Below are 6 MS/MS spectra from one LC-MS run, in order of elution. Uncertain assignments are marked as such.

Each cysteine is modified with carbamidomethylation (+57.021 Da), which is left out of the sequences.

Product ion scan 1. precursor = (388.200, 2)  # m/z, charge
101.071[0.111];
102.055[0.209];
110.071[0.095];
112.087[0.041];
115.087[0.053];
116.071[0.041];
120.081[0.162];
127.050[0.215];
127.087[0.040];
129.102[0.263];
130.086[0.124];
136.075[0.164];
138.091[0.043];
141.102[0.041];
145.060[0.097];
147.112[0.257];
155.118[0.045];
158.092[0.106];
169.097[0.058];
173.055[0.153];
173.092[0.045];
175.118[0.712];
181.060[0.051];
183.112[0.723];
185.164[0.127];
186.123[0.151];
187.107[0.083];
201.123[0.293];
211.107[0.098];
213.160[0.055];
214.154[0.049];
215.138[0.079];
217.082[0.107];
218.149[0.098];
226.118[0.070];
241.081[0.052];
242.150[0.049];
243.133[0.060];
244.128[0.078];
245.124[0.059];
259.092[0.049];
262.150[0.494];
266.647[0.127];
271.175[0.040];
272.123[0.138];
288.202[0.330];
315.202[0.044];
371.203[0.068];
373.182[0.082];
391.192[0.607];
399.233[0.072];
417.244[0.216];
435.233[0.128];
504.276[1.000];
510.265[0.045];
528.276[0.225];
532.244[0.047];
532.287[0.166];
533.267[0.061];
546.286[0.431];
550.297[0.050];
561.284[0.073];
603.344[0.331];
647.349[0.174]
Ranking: {"GDVLESR": 0.80, "other": 0.20}
Neutral mass: 774.385 Da
Annotation: y4 504.276 | y1 175.118 | y3 391.192 | y2 262.150 | y5 603.344 | imm E 102.055 | b2 173.055 | b3 272.123 | y1-17 158.092 | a2 145.060 | y3-18 373.182 | a3 244.128 | y2-17 245.124 | imm R-17 112.087

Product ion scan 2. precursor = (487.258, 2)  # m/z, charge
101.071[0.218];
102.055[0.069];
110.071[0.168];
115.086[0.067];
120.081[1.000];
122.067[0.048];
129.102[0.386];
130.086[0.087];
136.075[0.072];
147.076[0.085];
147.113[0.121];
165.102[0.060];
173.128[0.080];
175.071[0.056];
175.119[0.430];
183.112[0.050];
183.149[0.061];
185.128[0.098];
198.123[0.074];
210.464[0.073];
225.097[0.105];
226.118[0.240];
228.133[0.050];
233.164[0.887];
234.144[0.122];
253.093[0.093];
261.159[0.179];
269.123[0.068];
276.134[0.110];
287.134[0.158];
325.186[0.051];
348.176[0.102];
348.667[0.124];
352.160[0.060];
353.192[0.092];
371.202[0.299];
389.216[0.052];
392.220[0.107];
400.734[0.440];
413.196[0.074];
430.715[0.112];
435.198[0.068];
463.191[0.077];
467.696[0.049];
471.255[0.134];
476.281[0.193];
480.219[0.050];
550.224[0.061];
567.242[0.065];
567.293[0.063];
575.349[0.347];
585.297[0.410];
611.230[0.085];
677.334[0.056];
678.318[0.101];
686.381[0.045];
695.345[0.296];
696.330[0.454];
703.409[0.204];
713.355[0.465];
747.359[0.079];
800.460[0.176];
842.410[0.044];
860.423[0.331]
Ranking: {"LFQVDHSK": 0.90}
Neutral mass: 972.501 Da
Annotation: imm F 120.081 | a2 233.164 | y6 713.355 | y6-17 696.330 | y5 585.297 | y1-18 129.102 | y7 860.423 | y3 371.202 | y6-18 695.345 | imm Q 101.071 | b2 261.159 | imm H 110.071 | b4-17 471.255 | y6-17^2 348.667 | y2 234.144 | y1 147.113 | y7^2 430.715 | FQ internal 276.134 | HS internal 225.097 | y6-18^2 348.176 | DH internal 253.093 | y3-18 353.192 | y1-17 130.086 | VDH internal 352.160 | b3 389.216 | QV internal 228.133 | QVDH internal 480.219 | y7-18 842.410

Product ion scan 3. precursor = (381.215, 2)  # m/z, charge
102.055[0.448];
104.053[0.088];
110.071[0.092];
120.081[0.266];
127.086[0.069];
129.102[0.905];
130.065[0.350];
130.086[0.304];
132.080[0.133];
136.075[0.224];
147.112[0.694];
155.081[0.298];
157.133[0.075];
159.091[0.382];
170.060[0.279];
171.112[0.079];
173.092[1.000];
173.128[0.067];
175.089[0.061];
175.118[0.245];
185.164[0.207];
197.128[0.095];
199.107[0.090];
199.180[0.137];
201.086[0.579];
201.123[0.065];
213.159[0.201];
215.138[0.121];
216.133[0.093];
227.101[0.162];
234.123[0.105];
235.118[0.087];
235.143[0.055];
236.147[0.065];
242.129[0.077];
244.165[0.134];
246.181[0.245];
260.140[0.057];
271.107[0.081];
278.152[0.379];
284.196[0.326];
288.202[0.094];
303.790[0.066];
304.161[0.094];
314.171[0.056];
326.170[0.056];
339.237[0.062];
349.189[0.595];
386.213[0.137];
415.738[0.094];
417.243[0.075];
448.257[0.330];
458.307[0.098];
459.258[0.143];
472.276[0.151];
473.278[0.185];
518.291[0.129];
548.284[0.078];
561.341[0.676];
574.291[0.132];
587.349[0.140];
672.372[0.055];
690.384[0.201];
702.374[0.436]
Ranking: {"AEVLAMK": 0.35, "AEVIAMK": 0.35, "other": 0.30}
Neutral mass: 760.415 Da
Annotation for the first candidate: a2 173.092 | y1-18 129.102 | y1 147.112 | y5 561.341 | y3 349.189 | b2 201.086 | imm E 102.055 | y2 278.152 | VLA internal 284.196 | y1-17 130.086 | y6 690.384 | imm M 104.053 | y2-18 260.140 | y6-18 672.372

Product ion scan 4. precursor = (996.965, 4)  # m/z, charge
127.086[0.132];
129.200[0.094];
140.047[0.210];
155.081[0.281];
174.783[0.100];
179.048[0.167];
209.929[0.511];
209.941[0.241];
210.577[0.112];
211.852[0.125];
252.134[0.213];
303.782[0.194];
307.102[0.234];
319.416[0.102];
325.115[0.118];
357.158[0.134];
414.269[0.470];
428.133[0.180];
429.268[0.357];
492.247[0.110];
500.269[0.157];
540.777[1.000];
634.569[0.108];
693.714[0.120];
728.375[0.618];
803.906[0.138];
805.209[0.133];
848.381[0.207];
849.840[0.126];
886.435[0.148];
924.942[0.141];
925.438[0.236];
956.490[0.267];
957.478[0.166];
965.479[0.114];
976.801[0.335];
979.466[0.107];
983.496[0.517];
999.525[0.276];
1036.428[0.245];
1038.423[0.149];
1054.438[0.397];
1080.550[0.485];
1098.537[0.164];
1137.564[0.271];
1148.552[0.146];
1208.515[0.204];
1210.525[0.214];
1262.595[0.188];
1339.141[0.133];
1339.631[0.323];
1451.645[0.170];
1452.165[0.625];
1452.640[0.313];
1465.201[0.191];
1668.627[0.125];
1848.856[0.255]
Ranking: unknown
Neutral mass: 3983.831 Da

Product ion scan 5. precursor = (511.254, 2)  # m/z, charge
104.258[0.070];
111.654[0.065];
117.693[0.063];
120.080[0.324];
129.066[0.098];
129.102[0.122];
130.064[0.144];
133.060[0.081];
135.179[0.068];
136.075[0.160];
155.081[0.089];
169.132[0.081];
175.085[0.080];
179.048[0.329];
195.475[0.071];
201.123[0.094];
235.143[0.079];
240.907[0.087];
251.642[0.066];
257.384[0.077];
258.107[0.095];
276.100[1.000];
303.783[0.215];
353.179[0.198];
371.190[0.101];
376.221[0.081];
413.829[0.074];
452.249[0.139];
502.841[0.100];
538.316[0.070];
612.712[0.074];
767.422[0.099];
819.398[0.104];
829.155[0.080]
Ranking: unknown
Neutral mass: 1020.493 Da

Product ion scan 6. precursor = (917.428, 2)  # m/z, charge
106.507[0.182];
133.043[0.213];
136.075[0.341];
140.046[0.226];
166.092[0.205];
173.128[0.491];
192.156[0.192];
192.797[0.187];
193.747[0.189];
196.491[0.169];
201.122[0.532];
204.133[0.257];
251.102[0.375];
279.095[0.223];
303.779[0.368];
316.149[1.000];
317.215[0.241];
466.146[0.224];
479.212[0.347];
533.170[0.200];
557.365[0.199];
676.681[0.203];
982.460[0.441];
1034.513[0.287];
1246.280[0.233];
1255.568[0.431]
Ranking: unknown
Neutral mass: 1832.841 Da

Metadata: The analysed material came from Actinia fragacea. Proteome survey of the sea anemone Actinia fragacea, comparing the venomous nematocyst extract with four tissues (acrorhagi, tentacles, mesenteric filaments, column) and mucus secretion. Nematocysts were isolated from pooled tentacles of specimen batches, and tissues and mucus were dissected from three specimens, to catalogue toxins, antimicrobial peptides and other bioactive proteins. Sample details: extract: SDT buffer protein extract, trypsin digest. Enzyme used for proteolysis: trypsin. Fragmentation: HCD; instrument: Q Exactive HF.